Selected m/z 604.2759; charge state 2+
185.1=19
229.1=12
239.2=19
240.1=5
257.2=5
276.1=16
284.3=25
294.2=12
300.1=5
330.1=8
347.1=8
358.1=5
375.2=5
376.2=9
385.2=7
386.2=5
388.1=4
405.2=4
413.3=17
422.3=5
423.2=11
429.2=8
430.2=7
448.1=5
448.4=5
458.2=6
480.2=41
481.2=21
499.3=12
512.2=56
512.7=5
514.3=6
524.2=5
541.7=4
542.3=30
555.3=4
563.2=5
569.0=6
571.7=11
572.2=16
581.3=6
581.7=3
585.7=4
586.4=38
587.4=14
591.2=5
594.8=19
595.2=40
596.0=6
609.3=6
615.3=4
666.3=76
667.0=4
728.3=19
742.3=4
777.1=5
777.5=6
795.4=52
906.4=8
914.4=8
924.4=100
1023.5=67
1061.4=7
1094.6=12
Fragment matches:
ion	m/z
y2	294.2
y3	423.2
y4	480.2
y5	609.3
y6	666.3
y7	795.4
y8	924.4
y9	1023.5
y9 2+	512.2
y10	1094.6
b2	185.1
b3	284.3
b4	413.3
b5	542.3
b7	728.3
b9	914.4
b10	1061.4
y2-H2O	276.1
y3-H2O	405.2
y5-H2O	591.2
y8-H2O	906.4
b5-H2O	524.2
b6-H2O	581.3
a4	385.2
a5	514.3
p-H2O 2+	595.2
Interpretation: IAVEEGEGEM(ox)K
ID confidence: 0.99
Chemical formula: C49H82N12O21S
Monoisotopic mass: 1206.5438 Da
Bond coverage: 10 of 10
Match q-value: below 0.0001
From protein: rRNA 2'-O-methyltransferase fibrillarin (AB1Y20_006430, A0AB34J2Q3)
Residues: 170-180
Measured neutral mass: 1206.537 Da
Residues the ladder does not order: none

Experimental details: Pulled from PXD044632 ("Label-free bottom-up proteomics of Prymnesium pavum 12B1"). Organism: Prymnesium parvum. Sample conditions: strain: 12B1; material: lyophilized cell pellet; extract: tryptic peptides (urea/SDS lysate). Protease: trypsin. Acquired on Orbitrap Fusion with CID. MS2 resolution: low (0.5 m/z tolerance).